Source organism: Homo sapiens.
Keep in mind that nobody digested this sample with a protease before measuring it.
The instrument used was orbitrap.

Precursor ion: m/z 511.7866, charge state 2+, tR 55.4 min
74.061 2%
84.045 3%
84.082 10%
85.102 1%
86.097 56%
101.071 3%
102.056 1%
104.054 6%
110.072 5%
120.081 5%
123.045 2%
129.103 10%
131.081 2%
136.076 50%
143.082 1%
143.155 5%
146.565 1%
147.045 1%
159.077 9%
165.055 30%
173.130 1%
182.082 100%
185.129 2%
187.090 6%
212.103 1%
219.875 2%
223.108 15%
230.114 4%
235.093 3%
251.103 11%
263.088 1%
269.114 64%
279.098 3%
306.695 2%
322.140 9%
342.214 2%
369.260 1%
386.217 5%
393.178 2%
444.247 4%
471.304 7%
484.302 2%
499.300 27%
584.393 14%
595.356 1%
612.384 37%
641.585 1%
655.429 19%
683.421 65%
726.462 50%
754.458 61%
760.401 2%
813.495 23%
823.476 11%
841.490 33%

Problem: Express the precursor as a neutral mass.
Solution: 1021.559 Da, the result of (m/z minus 1.00728) times 2.

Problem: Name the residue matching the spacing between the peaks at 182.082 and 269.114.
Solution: Observed 87.032, residue mass 87.032, matched to serine (S).

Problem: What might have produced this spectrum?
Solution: RTQILAASY (high, 99%)

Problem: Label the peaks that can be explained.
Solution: 182.082 y(1) +Y; 269.114 y(2) +S; 386.217 b(3) +RTQ; 499.300 b(4) +I; 612.384 b(5) +L; 306.695 b(5)++; 683.421 b(6) +A; 342.214 b(6)++; 754.458 b(7) +A; 841.490 b(8) +S; 251.103 y(2)-H2O; 322.140 y(3)-H2O; 393.178 y(4)-H2O; 595.356 b(5)-NH3; 823.476 b(8)-H2O; 471.304 a(4); 584.393 a(5); 655.429 a(6); 726.462 a(7); 813.495 a(8); 131.081 int AS-CO; 143.082 int AA; 159.077 int AS; 185.129 int LA; 212.103 int TQ-H2O; 230.114 int TQ; 74.061 T immonium; 84.045 Q-NH3 immonium; 86.097 L/I immonium; 101.071 Q immonium; 136.076 Y immonium

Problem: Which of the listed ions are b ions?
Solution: b3, b4, b5, b6, b7 and b8.

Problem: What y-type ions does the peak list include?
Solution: y1 and y2.

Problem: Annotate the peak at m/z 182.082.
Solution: Identity of m/z 182.082: y(1) - the last residue (Y), charge 1+.